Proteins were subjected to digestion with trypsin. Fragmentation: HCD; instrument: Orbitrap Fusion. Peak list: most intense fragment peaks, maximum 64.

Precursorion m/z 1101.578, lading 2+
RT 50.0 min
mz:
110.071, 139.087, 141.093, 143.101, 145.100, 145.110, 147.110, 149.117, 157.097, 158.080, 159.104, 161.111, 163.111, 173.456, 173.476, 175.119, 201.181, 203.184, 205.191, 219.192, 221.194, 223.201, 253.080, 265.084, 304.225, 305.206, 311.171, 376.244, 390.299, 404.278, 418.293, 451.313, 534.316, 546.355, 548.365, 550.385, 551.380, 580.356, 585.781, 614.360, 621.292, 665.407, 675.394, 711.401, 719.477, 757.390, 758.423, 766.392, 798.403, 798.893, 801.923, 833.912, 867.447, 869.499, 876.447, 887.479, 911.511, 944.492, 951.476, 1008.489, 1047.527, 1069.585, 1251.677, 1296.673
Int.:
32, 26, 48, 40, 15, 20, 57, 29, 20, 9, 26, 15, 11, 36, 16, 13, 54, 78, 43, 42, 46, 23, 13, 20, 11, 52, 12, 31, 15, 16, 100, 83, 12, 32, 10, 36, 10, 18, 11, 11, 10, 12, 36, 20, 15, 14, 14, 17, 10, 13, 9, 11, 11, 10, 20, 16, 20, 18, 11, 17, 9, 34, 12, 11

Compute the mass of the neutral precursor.
Neutral mass = 2 × (m/z − 1.00728) = 2201.141 Da.

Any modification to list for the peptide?
Yes, report an iTRAQ 8-plex tag on the N-terminus, oxidation on M4 and an iTRAQ 8-plex tag on K14.

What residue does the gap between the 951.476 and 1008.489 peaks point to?
A residue mass of 57.021, that of glycine (G), matches the observed gap of 57.013.

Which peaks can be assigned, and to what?
390.299 → a1
418.293 → b1
451.313 → y1
546.355 → b2
580.356 → y2
675.394 → b3
711.401 → y3
911.511 → y5
944.492 → b6-64
951.476 → b5
1008.489 → b6
1251.677 → y9

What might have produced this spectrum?
[+304.2054]-LQEM[+15.9949]EGPSVSIMEK[+304.2054] (confident, 99%)

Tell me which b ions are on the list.
b1, b2, b3, b5 and b6.